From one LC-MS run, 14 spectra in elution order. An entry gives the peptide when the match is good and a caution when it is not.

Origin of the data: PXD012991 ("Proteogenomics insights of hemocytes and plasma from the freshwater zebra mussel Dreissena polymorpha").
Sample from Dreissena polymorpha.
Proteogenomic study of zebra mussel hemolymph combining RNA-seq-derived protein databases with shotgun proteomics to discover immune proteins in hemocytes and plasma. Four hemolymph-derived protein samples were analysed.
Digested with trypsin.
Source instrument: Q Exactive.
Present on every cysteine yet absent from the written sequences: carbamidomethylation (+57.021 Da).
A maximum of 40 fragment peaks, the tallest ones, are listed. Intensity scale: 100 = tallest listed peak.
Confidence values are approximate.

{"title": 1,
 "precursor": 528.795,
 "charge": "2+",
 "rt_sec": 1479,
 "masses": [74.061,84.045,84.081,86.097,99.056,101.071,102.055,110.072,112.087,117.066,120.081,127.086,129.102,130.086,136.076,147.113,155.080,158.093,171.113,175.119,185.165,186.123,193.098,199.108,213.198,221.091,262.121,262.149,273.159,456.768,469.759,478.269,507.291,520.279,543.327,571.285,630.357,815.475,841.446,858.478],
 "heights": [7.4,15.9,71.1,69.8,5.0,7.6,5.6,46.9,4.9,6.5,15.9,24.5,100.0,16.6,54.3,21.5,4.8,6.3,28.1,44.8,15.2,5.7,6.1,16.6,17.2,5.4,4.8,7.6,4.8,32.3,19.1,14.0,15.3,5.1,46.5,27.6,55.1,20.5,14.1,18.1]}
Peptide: TPGK[Carbamyl]SPAISR
Confidence: 0.85
Runners-up: another sequence or form, 0.15
Fragment ions:
- 74.06: a1
- 86.10: Imm-L/I
- 112.09: Imm-R-NH3
- 158.09: y1-NH3
- 171.11: a2
- 175.12: y1
- 199.11: b2
- 262.15: y2
- 469.76: y9-NH3^2
- 478.27: y9^2
- 520.28: prec-NH3^2
- 543.33: y5
- 630.36: y6
- 841.45: y8-NH3
- 858.48: y8

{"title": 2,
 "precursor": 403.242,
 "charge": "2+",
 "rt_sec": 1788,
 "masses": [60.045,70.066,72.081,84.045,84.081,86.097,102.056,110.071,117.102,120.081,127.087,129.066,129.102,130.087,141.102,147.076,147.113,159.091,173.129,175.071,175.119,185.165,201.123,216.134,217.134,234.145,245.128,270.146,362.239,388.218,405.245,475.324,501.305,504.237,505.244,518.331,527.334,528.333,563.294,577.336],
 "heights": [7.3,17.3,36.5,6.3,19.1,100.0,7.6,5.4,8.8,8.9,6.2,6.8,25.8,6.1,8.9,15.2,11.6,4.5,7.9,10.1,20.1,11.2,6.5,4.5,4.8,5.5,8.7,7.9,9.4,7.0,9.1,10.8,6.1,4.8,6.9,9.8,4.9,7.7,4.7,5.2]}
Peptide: SSLLSK[Carbamyl]K
Confidence: 0.85
Runners-up: another sequence or form, 0.15
Fragment ions:
- 60.05: a1
- 84.08: Imm-K-NH3
- 86.10: Imm-L/I
- 129.10: y1-H2O
- 130.09: y1-NH3
- 147.08: a2
- 147.11: y1
- 175.07: b2
- 270.15: b3-H2O
- 388.22: y3-NH3
- 405.25: y3
- 501.31: y4-NH3
- 518.33: y4

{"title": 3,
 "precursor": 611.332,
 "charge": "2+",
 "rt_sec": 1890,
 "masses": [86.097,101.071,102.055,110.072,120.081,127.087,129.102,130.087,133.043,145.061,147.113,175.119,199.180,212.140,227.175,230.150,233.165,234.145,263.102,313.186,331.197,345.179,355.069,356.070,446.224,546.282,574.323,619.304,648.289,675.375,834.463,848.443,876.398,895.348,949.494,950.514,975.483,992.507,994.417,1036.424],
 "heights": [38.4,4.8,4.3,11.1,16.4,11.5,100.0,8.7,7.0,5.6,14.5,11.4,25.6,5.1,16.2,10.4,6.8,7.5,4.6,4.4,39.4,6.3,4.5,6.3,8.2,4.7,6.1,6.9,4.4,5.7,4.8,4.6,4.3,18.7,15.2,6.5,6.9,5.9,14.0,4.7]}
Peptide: TKDFLK[Carbamyl]DPSK
Confidence: 0.75
Runners-up: another sequence or form, 0.25
Fragment ions:
- 86.10: Imm-L/I
- 120.08: Imm-F
- 129.10: y1-H2O
- 130.09: y1-NH3
- 147.11: y1
- 212.14: b2-H2O
- 230.15: b2
- 234.15: y2
- 313.19: y3-H2O
- 331.20: y3
- 345.18: b3
- 446.22: y4
- 975.48: y8-NH3
- 992.51: y8

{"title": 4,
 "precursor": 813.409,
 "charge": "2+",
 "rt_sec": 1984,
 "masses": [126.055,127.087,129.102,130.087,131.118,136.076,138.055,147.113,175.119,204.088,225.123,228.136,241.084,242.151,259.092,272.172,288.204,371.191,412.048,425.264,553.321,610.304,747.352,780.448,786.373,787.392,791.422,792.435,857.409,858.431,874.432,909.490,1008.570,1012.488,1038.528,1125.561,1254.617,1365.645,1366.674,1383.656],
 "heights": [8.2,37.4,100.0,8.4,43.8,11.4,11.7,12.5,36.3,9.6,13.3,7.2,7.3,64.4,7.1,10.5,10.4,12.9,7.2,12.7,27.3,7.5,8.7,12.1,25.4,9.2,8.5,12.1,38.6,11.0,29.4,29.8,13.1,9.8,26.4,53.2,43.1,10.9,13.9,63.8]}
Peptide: LQEESEENIQHLR as its M+1 isotope
Confidence: 0.90
Fragment ions:
- 175.12: y1
- 225.12: b2-NH3
- 228.14: int NI
- 241.08: int EE-H2O
- 242.15: b2
- 259.09: int EE
- 288.20: y2
- 371.19: b3
- 425.26: y3
- 553.32: y4
- 747.35: y12-H2O^2
- 780.45: y6
- 909.49: y7
- 1038.53: y8
- 1125.56: y9
- 1254.62: y10
- 1365.65: y11-H2O
- 1383.66: y11

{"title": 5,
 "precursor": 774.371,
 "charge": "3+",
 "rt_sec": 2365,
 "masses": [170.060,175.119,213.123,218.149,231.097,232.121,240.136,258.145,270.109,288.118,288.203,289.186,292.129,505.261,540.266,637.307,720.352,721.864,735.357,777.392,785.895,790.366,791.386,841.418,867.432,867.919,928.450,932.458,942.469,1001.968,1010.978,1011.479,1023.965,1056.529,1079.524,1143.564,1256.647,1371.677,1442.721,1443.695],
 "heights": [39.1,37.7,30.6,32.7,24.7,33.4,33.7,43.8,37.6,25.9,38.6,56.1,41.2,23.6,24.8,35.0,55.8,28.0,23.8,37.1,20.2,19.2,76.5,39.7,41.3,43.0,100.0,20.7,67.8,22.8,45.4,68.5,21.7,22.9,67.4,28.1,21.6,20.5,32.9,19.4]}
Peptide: not identified

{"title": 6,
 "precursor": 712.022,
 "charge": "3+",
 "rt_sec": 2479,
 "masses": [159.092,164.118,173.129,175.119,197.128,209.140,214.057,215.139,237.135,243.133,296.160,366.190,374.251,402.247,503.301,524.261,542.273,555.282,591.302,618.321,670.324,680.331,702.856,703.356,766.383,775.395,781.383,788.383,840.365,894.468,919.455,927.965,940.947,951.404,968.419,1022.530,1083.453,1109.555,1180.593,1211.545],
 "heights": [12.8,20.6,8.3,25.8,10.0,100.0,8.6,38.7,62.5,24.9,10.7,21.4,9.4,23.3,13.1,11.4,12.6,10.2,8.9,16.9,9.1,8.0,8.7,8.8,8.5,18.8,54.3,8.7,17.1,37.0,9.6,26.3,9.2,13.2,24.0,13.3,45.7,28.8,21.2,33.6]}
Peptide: HVFGTPLK[Carbamyl]KDQCYDNIR
Confidence: 0.80
Runners-up: another sequence or form, 0.20
Fragment ions:
- 175.12: y1
- 209.14: a2
- 237.14: b2
- 366.19: b3-H2O
- 402.25: y3
- 524.26: b5-H2O
- 542.27: b5
- 680.33: y5
- 788.38: y12-NH3^2
- 840.37: y6
- 940.95: y15-NH3^2
- 951.40: y7-NH3
- 968.42: y7
- 1083.45: y8
- 1211.55: y9

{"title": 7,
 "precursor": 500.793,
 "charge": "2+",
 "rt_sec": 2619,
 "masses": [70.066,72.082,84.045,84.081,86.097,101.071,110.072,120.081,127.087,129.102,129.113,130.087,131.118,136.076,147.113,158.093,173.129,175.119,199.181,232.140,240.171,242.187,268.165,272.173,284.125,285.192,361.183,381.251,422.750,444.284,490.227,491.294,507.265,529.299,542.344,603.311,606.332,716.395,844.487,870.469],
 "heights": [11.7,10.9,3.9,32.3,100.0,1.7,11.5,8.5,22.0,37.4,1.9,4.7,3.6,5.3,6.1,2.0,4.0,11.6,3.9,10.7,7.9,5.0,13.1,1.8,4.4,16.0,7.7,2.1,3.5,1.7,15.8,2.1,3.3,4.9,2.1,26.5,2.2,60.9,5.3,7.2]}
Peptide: unknown

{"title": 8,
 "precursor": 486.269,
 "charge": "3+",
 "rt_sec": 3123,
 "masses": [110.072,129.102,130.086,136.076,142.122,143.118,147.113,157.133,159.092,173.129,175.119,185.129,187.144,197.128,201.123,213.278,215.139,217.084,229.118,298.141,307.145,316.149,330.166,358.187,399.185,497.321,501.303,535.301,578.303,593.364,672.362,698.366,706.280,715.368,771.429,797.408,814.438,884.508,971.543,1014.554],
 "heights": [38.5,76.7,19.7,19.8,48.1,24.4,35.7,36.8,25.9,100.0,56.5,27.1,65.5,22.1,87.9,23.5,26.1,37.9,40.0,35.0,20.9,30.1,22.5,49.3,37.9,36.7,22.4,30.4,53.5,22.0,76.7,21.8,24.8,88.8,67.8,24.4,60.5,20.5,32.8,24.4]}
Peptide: ITDLSIVHMK[Carbamyl]TR
Confidence: 0.85
Runners-up: another sequence or form, 0.15
Fragment ions:
- 110.07: Imm-H
- 175.12: y1
- 187.14: a2
- 197.13: b2-H2O
- 215.14: b2
- 298.14: int DLS-H2O
- 316.15: int DLS
- 330.17: b3
- 358.19: y5^2
- 578.30: y4
- 672.36: y11^2
- 715.37: y5
- 797.41: y6-NH3
- 814.44: y6
- 1014.55: y8

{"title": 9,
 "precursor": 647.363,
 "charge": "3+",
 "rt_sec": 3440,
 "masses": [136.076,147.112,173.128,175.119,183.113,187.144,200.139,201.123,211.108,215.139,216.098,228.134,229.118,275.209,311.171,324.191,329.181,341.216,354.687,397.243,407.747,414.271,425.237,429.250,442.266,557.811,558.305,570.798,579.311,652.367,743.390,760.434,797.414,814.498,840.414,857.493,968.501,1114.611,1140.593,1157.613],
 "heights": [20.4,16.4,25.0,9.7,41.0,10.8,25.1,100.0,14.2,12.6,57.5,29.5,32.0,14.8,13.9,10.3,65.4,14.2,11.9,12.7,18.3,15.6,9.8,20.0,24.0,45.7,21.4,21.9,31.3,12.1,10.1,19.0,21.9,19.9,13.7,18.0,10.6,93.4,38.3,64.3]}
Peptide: EVLTNLIPEK[Carbamyl]QEEVKK
Confidence: 0.40
Runners-up: another sequence or form, 0.60
Fragment ions:
- 147.11: y1
- 201.12: a2
- 211.11: b2-H2O
- 229.12: b2
- 275.21: y2
- 311.17: int LTN-H2O
- 324.19: b3-H2O
- 329.18: int LTN
- 341.22: int NLI
- 425.24: b4-H2O
- 442.27: int LTNL
- 570.80: y9-NH3^2
- 579.31: y9^2
- 652.37: b6-H2O
- 743.39: y6-NH3
- 1140.59: y9-NH3
- 1157.61: y9

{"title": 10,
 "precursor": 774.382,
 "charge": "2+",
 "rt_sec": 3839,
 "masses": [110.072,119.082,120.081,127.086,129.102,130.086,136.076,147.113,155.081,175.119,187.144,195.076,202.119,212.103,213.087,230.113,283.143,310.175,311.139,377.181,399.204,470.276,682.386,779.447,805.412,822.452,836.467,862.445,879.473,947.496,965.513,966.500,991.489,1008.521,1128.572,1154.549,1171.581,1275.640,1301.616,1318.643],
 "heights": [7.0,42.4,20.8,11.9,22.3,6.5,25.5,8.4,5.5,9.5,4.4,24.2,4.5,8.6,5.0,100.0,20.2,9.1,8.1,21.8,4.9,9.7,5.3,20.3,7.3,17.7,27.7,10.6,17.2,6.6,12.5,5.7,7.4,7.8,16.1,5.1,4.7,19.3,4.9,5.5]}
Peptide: TQFYEGPPFK[Carbamyl]YK
Confidence: 0.45
Runners-up: another sequence or form, 0.55
Fragment ions:
- 120.08: Imm-F
- 127.09: int GP-CO
- 129.10: y1-H2O
- 130.09: y1-NH3
- 136.08: Imm-Y
- 147.11: y1
- 155.08: int GP
- 202.12: a2
- 212.10: b2-H2O
- 213.09: b2-NH3
- 230.11: b2
- 283.14: int FY-CO
- 310.18: y2
- 311.14: int FY
- 377.18: b3
- 399.20: int GPPF
- 822.45: y6
- 862.45: y7-NH3
- 879.47: y7
- 991.49: y8-NH3
- 1008.52: y8
- 1154.55: y9-NH3
- 1171.58: y9
- 1301.62: y10-NH3
- 1318.64: y10

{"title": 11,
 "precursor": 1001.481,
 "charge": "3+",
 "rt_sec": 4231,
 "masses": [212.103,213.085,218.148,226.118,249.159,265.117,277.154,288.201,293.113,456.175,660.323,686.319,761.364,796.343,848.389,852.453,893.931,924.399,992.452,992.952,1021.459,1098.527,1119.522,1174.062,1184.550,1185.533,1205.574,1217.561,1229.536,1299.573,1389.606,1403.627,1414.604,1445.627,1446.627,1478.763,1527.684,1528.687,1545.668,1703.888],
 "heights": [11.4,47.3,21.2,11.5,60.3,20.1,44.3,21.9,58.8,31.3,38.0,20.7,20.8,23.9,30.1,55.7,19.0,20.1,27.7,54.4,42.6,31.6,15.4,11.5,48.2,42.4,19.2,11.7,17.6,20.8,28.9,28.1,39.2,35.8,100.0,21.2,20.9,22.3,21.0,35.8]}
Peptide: IYAEDPNNSFM[Oxidation]PGAGPLLHLSTPETDAK as its M+1 isotope
Confidence: 0.85
Runners-up: another sequence or form, 0.15
Fragment ions:
- 218.15: y2
- 226.12: int PGA
- 249.16: a2
- 277.15: b2
- 660.32: y6
- 761.36: y7
- 848.39: y8
- 852.45: y17^2
- 1098.53: y10
- 1205.57: y23^2
- 1478.76: y14
- 1703.89: y17

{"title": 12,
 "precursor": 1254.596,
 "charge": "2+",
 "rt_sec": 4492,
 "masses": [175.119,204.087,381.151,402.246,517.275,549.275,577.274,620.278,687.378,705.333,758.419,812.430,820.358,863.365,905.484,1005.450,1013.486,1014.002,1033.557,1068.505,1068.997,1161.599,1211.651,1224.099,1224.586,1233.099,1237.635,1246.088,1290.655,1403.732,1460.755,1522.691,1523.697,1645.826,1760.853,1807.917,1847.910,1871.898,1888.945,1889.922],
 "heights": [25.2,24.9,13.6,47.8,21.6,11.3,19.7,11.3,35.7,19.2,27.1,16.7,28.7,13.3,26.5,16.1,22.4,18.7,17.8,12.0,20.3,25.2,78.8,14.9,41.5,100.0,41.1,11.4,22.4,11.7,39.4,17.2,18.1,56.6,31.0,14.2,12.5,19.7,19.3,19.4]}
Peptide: unassigned

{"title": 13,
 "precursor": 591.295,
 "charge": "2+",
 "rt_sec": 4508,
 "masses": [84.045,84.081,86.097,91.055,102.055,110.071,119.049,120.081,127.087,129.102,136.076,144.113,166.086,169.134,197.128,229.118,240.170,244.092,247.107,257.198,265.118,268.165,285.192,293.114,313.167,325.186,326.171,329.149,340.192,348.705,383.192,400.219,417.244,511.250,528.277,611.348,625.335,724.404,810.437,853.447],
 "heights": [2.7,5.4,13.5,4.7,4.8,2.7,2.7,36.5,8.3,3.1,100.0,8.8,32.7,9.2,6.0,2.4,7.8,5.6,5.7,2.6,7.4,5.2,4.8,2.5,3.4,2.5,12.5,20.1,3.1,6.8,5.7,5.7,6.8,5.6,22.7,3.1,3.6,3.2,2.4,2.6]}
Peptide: K[Carbamyl]IDQPVEYF
Confidence: 0.55
Runners-up: [Carbamyl]-KIDQPVEYF, 0.30; another sequence or form, 0.15
The fragments leave the site open.
Fragment ions under the best match:
- 84.05: Imm-E-H2O
- 86.10: Imm-L/I
- 102.06: Imm-E
- 120.08: Imm-F
- 136.08: Imm-Y
- 144.11: a1
- 166.09: y1
- 169.13: int PV-CO
- 197.13: int PV
- 229.12: int ID
- 244.09: int DQ
- 257.20: a2
- 265.12: int EY-CO
- 268.17: b2-NH3
- 285.19: b2
- 293.11: int EY
- 313.17: b5^2
- 325.19: int QPV
- 326.17: int PVE
- 329.15: y2
- 383.19: b3-NH3
- 400.22: b3
- 511.25: b4-NH3
- 528.28: b4
- 625.34: b5
- 724.40: b6
- 853.45: b7

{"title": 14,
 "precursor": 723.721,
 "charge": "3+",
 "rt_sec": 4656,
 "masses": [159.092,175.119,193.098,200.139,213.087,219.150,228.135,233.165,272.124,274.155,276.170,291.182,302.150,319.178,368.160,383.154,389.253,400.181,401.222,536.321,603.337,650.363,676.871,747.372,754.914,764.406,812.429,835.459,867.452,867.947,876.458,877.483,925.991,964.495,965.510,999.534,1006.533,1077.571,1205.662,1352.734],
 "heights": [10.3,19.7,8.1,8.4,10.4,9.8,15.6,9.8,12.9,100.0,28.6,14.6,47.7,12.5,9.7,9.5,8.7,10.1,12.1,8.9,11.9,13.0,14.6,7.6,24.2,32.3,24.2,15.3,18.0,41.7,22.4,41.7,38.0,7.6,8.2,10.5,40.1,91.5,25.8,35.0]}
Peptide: K[Carbamyl]FVQDGVFKAELNNFLTR
Confidence: 0.75
Runners-up: [Carbamyl]-KFVQDGVFKAELNNFLTR, 0.15
The fragments leave the site open.
Fragment ions under the best match:
- 175.12: y1
- 200.14: int KA
- 228.14: int VQ
- 272.12: int DGV
- 276.17: y2
- 291.18: a2
- 302.15: b2-NH3
- 319.18: b2
- 389.25: y3
- 400.18: int VQDG
- 401.22: b3-NH3
- 536.32: y4
- 603.34: y10^2
- 650.36: y5
- 676.87: y11^2
- 747.37: y6-NH3
- 754.91: y13^2
- 764.41: y6
- 812.43: y14^2
- 867.45: y15-H2O^2
- 867.95: y15-NH3^2
- 876.46: y15^2
- 877.48: y7
- 925.99: y16^2
- 964.50: b8
- 999.53: y17^2
- 1006.53: y8
- 1077.57: y9
- 1205.66: y10
- 1352.73: y11